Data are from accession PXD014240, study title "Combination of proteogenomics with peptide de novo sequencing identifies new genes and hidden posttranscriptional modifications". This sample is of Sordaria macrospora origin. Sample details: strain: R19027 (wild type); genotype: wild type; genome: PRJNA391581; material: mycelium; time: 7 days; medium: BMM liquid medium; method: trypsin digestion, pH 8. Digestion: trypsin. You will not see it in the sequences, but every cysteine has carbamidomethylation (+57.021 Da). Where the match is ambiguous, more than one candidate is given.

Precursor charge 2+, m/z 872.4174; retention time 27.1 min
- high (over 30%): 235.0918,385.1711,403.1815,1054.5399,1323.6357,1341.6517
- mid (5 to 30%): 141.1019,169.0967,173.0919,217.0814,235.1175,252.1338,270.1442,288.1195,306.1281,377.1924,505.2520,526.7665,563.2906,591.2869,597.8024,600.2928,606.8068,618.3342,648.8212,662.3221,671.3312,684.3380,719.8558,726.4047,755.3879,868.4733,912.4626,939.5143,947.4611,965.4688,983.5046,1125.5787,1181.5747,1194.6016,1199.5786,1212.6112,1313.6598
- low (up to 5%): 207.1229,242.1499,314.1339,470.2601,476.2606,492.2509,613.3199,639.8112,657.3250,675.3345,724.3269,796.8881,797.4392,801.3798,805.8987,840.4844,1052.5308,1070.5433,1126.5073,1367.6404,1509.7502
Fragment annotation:
m/z 235.0918: y2 +TD
m/z 306.1281: y3 +A
m/z 403.1815: y4 +P
m/z 1126.5073: y11
m/z 1367.6404: y14 +GAI
m/z 801.3798: y16++ +PH
m/z 377.1924: b4
m/z 505.2520: b6 +GA
m/z 618.3342: b7 +I
m/z 755.3879: b8 +H
m/z 868.4733: b9 +L
m/z 939.5143: b10 +A
m/z 470.2601: b10++
m/z 1054.5399: b11 +D
m/z 1125.5787: b12 +A
m/z 563.2906: b12++
m/z 1212.6112: b13 +S
m/z 606.8068: b13++
m/z 1341.6517: b14 +E
m/z 671.3312: b14++
m/z 719.8558: b15++ +P
m/z 1509.7502: b16 +A
m/z 805.8987: b17++ +T
m/z 217.0814: y2-H2O
m/z 288.1195: y3-H2O
m/z 385.1711: y4-H2O
m/z 1194.6016: b13-H2O
m/z 597.8024: b13-H2O++
m/z 1323.6357: b14-H2O
m/z 662.3221: b14-H2O++
m/z 796.8881: b17-H2O++
m/z 840.4844: a9
m/z 1313.6598: a14
m/z 141.1019: internal AP-CO
m/z 169.0967: internal AP
m/z 173.0919: internal AT
m/z 207.1229: internal PH-CO
m/z 235.1175: internal PH
m/z 242.1499: internal GAI
m/z 252.1338: internal PAT-H2O
m/z 270.1442: internal PAT
m/z 314.1339: internal SEP
m/z 476.2606: internal PHGAI
m/z 613.3199: internal PHGAIH
Best hit: AAPHGAIHLADASEPATD
Certainty: 99%
Theoretical neutral mass: 1742.8224 Da
Bond coverage: 14 of 17
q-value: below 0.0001
Protein match: PH domain-containing protein (SMACR_00211, A0A8S9A1B3)
Species: Sordaria macrospora
Precursor neutral mass: 1742.820 Da